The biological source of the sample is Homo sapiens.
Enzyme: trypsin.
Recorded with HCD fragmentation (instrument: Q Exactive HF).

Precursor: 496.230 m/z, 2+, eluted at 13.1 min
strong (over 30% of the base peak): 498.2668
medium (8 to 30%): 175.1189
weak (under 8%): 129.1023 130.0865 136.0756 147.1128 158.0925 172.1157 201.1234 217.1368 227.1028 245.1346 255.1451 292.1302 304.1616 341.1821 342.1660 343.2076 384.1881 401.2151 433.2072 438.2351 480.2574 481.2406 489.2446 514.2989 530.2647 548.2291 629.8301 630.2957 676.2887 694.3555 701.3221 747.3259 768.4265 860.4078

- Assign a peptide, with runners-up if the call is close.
  MLAQDEER
Assignment confidence: 0.99
Runners-up: none close

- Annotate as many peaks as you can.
  175.1189 = y1 +R; 304.1616 = y2 +E; 433.2072 = y3 +E; 548.2291 = y4 +D; 676.2887 = y5 +Q; 747.3259 = y6 +A; 860.4078 = y7 +L; 245.1346 = b2 +ML; 158.0925 = y1-NH3; 217.1368 = a2

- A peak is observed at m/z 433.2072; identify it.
  Identity of m/z 433.2072: y3 - the last 3 residues (EER), charge 1+.

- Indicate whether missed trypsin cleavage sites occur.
  Missed cleavages: none.

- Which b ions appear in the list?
  b2.

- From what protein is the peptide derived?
  Exportin-T (XPOT, O43592), residues 636 to 643.